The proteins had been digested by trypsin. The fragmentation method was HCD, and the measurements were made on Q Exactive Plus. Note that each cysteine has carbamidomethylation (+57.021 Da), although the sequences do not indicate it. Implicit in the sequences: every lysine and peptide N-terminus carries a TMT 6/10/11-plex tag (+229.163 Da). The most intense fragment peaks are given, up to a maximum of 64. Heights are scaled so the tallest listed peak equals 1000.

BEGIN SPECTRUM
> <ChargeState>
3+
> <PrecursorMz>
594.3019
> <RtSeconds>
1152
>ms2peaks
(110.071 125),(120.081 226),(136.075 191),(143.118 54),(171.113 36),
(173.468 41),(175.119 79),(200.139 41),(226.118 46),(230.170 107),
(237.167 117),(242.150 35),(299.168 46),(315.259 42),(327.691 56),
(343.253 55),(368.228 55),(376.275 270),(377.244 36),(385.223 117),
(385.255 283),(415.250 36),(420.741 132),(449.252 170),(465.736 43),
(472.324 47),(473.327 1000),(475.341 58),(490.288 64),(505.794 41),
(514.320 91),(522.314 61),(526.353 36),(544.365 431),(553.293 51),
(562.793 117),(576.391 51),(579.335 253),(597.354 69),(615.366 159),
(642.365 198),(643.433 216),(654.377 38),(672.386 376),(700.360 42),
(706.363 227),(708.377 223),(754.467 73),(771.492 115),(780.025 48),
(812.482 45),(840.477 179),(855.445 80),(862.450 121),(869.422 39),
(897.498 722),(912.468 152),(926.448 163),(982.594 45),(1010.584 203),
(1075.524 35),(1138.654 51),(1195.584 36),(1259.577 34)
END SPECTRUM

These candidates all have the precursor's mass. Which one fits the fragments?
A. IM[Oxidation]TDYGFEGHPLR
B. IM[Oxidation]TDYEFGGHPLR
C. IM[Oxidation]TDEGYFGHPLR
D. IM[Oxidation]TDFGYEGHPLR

IM[Oxidation]TDYGFEGHPLR, candidate A. Matched b and y ions: 14 for A, 11 for B, 9 for C and 10 for D.

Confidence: 99%
Matched peaks:
imm(H)	110.071
imm(F)	120.081
imm(Y)	136.075
y1	175.119
whole tag	230.170
a1	315.259
b1	343.253
y3-NH3	368.228
y3	385.255
b2	490.288
y4	522.314
y5	579.335
b4-CH4SO	642.365
b4	706.363
y6	708.377
y7	855.445
b6-CH4SO	862.450
b5	869.422
y8	912.468
b6	926.448
y9	1075.524
b9-CH4SO	1195.584
b9	1259.577
Another precursor seems to contribute: ANVTGPAGIQVAPK/3 at m/z 594.36, with y1 376.275, b2 415.250, y2 473.327, b3 514.320, y3 544.365, b4 615.366, y4 643.433, b5 672.386, y5 771.492, b7 840.477, b8 897.498, b9 1010.584